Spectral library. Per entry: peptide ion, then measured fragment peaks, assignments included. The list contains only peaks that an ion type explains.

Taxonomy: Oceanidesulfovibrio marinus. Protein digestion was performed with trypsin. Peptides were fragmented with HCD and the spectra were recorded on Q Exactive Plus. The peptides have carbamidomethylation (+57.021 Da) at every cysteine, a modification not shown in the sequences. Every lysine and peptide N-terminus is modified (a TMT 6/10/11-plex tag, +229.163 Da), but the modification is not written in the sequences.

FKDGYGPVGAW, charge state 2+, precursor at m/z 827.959
120.081	26	F immonium
136.076	15	Y immonium
159.092	18	W immonium
169.133	9	int(PV-CO)
197.128	9	int(PV)
205.097	34	y1
230.170	68	intact tag
254.149	10	int(GPV)
276.134	8	y2
325.187	7	int(PVGA)
349.244	5	a1
377.237	10	b1
529.277	10	y5
535.307	14	b5++
563.818	55	b6++
586.298	10	y6
612.345	29	b7++
661.880	58	b8++
690.390	100	b9++
725.908	77	b10++
806.385	5	y8
849.523	24	b3
1069.610	12	b5
1126.632	14	b6
1322.755	5	b8
Match confidence: probable

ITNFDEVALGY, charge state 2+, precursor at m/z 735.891
102.055	15	E immonium
120.081	17	F immonium
136.076	12	Y immonium
182.081	22	y1
230.170	55	intact tag
239.102	24	y2
242.150	5	int(ALG)
343.254	11	b1
352.187	7	y3
392.145	4	int(FDE)
444.301	4	b2
558.344	18	b3
705.414	20	b4
820.440	28	b5
921.485	4	a6
949.483	100	b6
1048.552	21	b7
1119.587	34	b8
Match confidence: confident

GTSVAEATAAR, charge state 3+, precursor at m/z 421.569
102.055	32	E immonium
112.087	18	R-NH3 immonium
158.092	21	y1-NH3
175.119	94	y1
229.129	10	y2-NH3
230.170	43	intact tag
246.155	19	y2
317.192	28	y3
418.240	39	y4
457.261	22	b3-H2O
471.268	10	y5-H2O
475.271	65	b3
489.277	100	y5
546.345	20	a4
574.339	62	b4
600.310	12	y6-H2O
618.320	24	y6
645.375	35	b5
689.356	20	y7
Match confidence: confident